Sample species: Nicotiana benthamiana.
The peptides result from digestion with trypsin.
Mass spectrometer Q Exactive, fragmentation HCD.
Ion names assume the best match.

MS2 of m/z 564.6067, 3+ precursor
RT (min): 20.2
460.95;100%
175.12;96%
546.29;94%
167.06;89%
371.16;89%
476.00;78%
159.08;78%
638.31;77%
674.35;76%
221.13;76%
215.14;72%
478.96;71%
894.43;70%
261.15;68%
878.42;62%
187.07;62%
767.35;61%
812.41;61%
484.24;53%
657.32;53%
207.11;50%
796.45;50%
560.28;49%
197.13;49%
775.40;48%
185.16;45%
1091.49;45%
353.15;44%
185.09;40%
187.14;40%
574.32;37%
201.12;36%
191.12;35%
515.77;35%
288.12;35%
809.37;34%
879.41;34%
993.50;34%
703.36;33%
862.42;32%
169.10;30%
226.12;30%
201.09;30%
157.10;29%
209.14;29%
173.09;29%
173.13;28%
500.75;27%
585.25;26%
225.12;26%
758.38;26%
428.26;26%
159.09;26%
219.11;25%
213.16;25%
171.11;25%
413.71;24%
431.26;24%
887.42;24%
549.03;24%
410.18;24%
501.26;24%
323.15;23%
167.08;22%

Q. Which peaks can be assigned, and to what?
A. 159.08 a2 | 187.07 b2 | 261.15 y2 | 288.12 b3 | 371.16 b4-H2O | 431.26 y4 | 484.24 b5-H2O | 546.29 y5 | 657.32 y6-NH3 | 674.35 y6 | 758.38 y7-NH3 | 775.40 y7 | 862.42 y8 | 1091.49 y11

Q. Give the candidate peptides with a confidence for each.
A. DATTIVGDGSTQDAVNK
Reliability: almost certain, 99%

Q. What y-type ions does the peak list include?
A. y2, y4, y5, y6, y7, y8 and y11.

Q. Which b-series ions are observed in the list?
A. b2 and b3.

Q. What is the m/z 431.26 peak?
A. The peak at m/z 431.26 is the ion y4, which here means the last 4 residues (AVNK), charge 1+.

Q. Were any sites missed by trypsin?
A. Missed cleavages: none.